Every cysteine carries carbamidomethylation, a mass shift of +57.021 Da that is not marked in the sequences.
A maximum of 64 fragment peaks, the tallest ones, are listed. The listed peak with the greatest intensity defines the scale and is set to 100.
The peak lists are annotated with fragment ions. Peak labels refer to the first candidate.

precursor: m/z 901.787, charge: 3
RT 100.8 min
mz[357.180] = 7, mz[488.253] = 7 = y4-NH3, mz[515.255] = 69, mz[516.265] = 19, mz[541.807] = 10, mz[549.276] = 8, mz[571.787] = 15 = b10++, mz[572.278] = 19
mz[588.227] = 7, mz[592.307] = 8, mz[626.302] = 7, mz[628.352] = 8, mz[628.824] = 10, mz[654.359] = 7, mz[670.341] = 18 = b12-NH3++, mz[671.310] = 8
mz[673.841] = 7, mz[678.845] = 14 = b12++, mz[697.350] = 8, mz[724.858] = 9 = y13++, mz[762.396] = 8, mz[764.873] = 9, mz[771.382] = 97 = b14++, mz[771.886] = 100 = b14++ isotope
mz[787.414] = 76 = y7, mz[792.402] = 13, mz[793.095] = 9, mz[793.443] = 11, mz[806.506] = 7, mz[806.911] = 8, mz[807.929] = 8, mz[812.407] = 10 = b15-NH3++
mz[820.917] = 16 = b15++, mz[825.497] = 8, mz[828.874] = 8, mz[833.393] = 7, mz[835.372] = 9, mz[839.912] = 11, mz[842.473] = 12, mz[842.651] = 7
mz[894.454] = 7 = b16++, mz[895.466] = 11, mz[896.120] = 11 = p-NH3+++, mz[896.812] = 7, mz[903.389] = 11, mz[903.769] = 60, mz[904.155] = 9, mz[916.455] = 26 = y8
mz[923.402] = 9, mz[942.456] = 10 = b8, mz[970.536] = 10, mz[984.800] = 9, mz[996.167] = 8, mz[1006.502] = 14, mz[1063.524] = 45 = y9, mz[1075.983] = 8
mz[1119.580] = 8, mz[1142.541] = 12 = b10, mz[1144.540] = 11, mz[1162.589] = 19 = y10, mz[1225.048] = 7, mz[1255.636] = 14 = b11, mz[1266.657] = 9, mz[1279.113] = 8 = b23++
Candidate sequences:
* AYHEQLTVAEITNAVFEPANQMVK (fairly high, 90%)
Modifications: none | Chemical formula: C120H187N31O38S | Calculated monoisotopic mass: 2702.3374 Da | Share of listed intensity explained: 49% | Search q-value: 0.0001 | Order taken from the database: A1-V8, A9-E10, N13-A14, P18-V23

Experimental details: Organism(s): Adineta vaga. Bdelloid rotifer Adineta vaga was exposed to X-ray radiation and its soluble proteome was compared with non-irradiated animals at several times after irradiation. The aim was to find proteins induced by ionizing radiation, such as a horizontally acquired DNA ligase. Recorded for this sample: material: whole animal soluble protein extract. Enzyme: trypsin. Acquisition instrument: timsTOF Pro.